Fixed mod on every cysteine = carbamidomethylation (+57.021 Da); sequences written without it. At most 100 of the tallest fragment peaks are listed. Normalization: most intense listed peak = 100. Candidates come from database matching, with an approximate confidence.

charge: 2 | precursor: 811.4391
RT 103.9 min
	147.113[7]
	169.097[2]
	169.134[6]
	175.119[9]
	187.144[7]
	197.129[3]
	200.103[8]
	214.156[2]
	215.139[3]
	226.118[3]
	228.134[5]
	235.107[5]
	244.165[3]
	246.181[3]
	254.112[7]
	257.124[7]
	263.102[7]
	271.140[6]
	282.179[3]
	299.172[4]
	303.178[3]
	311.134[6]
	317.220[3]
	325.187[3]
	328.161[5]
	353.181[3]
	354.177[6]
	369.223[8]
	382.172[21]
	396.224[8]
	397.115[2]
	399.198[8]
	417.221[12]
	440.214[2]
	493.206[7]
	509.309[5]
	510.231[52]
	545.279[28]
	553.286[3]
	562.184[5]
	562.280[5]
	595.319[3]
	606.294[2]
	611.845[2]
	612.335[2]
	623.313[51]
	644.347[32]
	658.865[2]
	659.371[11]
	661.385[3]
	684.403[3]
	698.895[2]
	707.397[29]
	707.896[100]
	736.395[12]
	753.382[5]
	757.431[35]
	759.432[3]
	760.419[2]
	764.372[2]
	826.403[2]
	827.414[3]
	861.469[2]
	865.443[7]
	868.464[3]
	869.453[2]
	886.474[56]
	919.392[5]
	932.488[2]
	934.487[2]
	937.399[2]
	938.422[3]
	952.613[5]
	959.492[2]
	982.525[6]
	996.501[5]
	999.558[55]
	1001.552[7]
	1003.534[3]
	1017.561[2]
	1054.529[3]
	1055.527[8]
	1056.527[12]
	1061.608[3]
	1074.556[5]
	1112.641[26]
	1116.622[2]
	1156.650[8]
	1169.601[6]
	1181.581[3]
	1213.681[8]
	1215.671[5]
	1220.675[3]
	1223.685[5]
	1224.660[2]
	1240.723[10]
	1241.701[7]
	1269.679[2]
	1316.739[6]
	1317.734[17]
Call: (pyro)-QAAQQLLEIVQNQR
Certainty: 99%
Competing matches: none close
Modified residues: cyclisation to pyroglutamate on the N-terminus
Chemical formula: C69H116N22O23
Theoretical neutral mass: 1620.8584 Da
Precursor error: +3.3 ppm
Cleavages seen: 11 of 13
Protein: Diphthine methyl ester synthase (DPH5, Q9H2P9)
Location: 192-205
Taxon: Homo sapiens
Order taken from the database: Q1-A3
Assignments: 175.12 y1, 200.10 AQ internal, 226.12 a3, 228.13 VQ internal, 254.11 b3, 257.12 QQ internal, 271.14 AAQ internal, 303.18 y2, 328.16 AQQ internal, 354.18 a4, 382.17 b4, 399.20 AAQQ internal, 417.22 y3, 493.21 b5-NH3, 510.23 b5, 545.28 y4, 595.32 a6, 606.29 b6-NH3, 611.85 y10-H2O++, 612.34 y10-NH3++, 623.31 b6, 644.35 y5, 736.40 b7, 757.43 y6, 865.44 b8, 868.46 y7-H2O, 869.45 y7-NH3, 886.47 y7, 982.53 y8-NH3, 999.56 y8, 1112.64 y9, 1223.69 y10-NH3

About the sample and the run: The sample was taken from Homo sapiens. Fragmentation technique: HCD.